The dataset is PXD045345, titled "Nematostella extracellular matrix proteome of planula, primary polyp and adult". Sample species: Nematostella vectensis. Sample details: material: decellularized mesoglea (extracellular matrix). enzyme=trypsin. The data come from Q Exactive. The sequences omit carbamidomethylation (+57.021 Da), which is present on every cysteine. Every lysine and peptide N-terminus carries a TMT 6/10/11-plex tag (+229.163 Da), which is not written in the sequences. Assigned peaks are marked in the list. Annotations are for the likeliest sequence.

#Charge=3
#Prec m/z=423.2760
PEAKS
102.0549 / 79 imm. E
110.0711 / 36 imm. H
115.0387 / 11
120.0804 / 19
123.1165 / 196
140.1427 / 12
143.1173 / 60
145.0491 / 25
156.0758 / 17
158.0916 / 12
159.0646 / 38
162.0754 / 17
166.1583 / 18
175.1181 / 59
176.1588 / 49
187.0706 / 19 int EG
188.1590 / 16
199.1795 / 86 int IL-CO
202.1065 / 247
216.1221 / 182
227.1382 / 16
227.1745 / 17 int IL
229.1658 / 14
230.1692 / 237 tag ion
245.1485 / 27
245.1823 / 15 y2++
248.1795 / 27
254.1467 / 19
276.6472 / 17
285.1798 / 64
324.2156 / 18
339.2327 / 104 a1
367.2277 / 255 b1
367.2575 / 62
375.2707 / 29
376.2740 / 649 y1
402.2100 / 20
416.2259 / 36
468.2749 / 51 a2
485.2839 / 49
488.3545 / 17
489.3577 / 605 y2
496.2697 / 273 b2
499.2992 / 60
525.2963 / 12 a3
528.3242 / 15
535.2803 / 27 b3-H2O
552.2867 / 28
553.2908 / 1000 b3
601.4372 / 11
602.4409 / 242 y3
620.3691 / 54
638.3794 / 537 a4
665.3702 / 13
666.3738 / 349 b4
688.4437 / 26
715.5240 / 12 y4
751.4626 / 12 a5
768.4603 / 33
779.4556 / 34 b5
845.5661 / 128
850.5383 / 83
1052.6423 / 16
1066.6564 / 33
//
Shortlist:
  HEGILLK, confident, 99%
Mods: only the fixed ones; Chemical formula: C53[13C]8H104N12[15N]2O14; Precursor error: -0.3 ppm; Matched intensity: 71%; Cleavages seen: 6 of 6; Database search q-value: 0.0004; Protein's organism: Nematostella vectensis; Neutral mass: 1266.806 Da